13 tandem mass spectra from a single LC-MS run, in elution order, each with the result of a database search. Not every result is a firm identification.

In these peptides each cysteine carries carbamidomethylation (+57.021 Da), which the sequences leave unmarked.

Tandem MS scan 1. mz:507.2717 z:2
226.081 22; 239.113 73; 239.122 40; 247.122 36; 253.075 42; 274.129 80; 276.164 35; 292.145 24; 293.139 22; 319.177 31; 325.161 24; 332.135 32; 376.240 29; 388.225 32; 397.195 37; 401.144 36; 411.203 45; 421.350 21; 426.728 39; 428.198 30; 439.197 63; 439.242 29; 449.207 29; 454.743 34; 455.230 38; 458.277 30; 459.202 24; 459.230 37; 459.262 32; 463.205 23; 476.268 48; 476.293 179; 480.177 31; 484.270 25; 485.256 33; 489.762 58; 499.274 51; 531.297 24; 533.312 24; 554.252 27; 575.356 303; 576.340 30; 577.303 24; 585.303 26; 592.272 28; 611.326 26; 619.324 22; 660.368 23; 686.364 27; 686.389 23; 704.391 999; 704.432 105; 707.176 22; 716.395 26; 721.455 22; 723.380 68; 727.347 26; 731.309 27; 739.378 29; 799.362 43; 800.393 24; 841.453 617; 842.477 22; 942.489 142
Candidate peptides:
#1 ATHEVTVTR 75%
Peaks accounted for:
239.113: TH internal
276.164: y(2)
292.145: b(3)-H2O
439.197: b(4)
458.277: y(4)-H2O
459.262: y(4)-NH3
575.356: y(5)
686.389: y(6)-H2O
704.391: y(6)
841.453: y(7)
942.489: y(8)

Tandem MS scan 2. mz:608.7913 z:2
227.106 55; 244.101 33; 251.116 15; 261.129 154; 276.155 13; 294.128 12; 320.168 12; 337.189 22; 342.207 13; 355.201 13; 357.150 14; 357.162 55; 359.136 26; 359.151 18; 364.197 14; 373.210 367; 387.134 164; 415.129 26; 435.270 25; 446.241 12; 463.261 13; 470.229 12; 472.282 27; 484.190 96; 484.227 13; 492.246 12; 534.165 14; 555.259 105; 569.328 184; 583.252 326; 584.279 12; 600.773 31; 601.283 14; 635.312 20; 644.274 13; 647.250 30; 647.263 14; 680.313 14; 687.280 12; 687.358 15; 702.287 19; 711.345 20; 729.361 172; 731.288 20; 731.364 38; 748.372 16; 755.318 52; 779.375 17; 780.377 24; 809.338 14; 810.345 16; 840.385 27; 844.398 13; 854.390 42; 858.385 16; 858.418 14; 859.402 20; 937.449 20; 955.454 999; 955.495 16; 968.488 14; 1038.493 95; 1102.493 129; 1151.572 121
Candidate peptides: no peptide assigned

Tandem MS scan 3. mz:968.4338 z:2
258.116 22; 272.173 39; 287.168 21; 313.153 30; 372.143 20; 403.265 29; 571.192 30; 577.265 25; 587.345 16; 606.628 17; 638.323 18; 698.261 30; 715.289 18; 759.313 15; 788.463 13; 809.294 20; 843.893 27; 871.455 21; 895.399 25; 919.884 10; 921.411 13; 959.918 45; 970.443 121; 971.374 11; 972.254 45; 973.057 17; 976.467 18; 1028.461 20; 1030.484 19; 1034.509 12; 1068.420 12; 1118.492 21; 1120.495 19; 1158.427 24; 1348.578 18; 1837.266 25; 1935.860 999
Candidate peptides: unidentified

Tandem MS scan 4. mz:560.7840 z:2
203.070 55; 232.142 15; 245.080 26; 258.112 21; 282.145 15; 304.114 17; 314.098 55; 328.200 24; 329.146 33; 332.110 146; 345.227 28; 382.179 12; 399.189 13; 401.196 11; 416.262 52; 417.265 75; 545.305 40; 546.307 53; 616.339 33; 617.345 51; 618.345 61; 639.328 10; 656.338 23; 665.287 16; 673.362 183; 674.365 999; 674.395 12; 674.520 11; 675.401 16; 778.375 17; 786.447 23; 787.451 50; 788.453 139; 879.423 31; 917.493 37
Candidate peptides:
#1 IQTLTMEER 70%
#2 DSETQEAVIK with an M+1 precursor 5%
Peaks accounted for, taking the likeliest candidate:
665.287: y(5)
778.375: y(6)
879.423: y(7)

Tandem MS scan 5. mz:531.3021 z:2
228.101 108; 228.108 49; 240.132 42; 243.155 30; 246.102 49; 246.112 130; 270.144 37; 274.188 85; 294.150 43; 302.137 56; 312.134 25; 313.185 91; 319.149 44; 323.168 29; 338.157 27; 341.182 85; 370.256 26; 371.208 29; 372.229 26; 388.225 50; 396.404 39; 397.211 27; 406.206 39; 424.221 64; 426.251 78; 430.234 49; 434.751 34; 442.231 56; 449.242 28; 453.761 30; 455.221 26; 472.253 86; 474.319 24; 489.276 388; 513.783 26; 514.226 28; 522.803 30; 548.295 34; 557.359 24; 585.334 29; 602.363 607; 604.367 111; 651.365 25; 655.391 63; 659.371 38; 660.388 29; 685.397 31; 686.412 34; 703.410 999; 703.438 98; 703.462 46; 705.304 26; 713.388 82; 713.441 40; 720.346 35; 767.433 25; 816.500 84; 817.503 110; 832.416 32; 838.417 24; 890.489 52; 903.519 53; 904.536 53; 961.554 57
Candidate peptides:
#1 TGSLTISNLR 45%
#2 TGSLTISNIR 45%
Peaks accounted for, taking the likeliest candidate:
228.101: b(3)-H2O
246.112: b(3)
341.182: b(4)-H2O
442.231: b(5)-H2O
472.253: y(4)-NH3
489.276: y(4)
585.334: y(5)-NH3
602.363: y(5)
685.397: y(6)-H2O
703.410: y(6)
816.500: y(7)
903.519: y(8)

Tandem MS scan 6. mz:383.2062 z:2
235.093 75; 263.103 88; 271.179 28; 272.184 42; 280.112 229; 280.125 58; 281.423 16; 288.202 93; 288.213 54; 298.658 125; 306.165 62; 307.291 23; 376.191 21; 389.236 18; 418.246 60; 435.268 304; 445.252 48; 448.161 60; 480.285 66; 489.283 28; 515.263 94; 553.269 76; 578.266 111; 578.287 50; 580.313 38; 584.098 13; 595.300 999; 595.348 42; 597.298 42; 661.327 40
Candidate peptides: none found

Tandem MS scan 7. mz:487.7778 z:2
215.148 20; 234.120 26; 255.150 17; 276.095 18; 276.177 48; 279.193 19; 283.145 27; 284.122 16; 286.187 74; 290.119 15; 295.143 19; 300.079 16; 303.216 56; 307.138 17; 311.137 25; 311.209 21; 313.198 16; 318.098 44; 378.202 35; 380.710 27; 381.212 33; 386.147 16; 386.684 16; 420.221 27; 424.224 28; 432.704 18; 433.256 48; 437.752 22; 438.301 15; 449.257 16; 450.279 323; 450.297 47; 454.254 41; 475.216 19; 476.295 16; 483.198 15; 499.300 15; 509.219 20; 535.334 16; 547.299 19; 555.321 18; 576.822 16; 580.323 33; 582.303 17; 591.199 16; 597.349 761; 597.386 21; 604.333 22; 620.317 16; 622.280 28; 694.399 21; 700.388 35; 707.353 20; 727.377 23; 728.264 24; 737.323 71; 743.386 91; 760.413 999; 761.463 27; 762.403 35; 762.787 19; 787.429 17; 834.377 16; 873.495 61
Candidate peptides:
#1 TLYFFKR 95%
Mass error: +2.6 ppm
Bonds covered: 5 of 6
Order taken from the database: K6-R7
Peaks accounted for:
283.145: YF-CO internal
286.187: y(2)-NH3
295.143: FF internal
303.216: y(2)
311.137: YF internal
378.202: b(3)
380.710: y(5)(2+)
424.224: LYF internal
433.256: y(3)-NH3
450.279: y(3)
580.323: y(4)-NH3
597.349: y(4)
743.386: y(5)-NH3
760.413: y(5)
873.495: y(6)

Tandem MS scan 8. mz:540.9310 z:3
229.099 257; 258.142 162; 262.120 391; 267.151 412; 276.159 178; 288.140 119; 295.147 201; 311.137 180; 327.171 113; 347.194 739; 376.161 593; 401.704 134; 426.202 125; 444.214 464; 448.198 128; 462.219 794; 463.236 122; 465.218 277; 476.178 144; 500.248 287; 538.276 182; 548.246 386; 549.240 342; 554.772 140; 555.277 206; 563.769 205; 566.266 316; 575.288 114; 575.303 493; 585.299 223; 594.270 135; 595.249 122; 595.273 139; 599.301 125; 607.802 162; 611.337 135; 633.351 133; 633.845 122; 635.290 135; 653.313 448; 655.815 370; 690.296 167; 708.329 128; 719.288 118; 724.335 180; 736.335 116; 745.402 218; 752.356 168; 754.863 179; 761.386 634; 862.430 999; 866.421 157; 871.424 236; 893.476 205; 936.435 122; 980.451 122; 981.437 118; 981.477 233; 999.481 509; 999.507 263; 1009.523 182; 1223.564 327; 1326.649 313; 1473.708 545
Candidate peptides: not identified

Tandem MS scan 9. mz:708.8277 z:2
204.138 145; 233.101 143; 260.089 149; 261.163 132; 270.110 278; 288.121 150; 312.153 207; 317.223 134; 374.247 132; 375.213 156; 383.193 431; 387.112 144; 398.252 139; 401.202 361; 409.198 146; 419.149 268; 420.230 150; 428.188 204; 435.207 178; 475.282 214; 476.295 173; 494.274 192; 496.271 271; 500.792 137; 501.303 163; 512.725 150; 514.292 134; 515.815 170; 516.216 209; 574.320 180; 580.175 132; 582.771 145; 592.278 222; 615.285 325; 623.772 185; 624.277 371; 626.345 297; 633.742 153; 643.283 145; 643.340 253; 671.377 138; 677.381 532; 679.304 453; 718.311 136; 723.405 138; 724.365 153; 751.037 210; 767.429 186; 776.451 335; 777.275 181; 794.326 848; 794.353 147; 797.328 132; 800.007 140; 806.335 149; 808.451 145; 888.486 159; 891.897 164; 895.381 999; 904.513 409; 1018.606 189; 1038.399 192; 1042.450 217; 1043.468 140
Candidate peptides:
#1 GIFGFTDSDCIGK 95%
Mass error: +1.2 ppm
Bonds covered: 8 of 12
Order taken from the database: G1-I2, F3-G4, D9-C10, G12-K13
Peaks accounted for:
204.138: y(2)
317.223: y(3)
512.725: y(9)-H2O(2+)
592.278: y(5)
623.772: y(11)(2+)
679.304: y(6)
794.326: y(7)
895.381: y(8)
1042.450: y(9)

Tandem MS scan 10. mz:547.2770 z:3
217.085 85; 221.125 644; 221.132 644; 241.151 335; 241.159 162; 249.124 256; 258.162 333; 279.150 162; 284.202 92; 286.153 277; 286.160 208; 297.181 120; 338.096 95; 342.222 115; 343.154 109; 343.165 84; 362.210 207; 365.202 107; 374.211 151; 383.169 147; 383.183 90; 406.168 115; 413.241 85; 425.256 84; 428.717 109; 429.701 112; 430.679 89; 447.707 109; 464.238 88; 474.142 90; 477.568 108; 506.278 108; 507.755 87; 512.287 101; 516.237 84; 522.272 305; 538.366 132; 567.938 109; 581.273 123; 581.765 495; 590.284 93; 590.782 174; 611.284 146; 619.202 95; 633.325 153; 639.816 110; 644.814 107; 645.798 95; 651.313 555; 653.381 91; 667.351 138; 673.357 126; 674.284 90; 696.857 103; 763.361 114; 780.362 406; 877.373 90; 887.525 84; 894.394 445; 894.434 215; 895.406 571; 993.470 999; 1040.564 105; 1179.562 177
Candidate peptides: unknown

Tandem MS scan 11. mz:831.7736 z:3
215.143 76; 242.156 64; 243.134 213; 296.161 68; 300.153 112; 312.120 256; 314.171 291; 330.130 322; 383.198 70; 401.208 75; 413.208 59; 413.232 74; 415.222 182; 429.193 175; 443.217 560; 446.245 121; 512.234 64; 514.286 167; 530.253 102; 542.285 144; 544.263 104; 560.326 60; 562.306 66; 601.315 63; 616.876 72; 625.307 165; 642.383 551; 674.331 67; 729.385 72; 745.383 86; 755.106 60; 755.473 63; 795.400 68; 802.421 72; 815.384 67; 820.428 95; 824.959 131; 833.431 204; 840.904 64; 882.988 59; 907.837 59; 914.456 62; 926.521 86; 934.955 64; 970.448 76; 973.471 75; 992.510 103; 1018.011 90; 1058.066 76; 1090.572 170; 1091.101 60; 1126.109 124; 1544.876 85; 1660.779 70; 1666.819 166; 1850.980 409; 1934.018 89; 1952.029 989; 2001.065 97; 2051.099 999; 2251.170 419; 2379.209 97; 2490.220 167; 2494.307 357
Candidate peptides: none found

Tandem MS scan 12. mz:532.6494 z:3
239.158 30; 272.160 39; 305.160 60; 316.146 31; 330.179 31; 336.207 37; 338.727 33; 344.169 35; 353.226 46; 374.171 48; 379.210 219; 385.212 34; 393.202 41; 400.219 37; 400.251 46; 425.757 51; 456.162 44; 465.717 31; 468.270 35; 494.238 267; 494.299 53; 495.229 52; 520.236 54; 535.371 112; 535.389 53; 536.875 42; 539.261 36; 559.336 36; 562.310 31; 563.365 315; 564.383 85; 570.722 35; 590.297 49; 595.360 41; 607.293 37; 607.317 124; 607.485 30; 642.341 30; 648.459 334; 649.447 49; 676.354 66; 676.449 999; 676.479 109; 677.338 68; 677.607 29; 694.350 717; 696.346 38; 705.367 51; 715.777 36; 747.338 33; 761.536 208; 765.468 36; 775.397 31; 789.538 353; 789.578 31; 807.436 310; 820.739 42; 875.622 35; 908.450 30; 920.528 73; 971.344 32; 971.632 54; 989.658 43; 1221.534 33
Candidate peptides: unknown

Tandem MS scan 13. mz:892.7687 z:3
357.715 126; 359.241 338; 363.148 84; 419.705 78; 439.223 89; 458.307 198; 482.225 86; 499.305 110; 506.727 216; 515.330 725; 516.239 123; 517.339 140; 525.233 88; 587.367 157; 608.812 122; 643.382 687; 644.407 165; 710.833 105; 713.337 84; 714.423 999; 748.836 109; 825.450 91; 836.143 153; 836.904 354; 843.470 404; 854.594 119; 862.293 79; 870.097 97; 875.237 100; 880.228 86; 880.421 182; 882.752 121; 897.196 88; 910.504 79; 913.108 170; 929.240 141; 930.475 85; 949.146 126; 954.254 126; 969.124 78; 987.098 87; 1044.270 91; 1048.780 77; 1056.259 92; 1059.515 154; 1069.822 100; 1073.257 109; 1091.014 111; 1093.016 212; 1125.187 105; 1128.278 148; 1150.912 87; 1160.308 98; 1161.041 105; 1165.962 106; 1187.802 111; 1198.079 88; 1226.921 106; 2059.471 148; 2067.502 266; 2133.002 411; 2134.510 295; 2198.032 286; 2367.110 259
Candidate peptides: no reliable match

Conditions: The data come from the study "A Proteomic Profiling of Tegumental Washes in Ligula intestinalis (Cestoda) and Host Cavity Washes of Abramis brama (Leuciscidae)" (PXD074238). The protease used was trypsin. These spectra were measured on timsTOF Pro.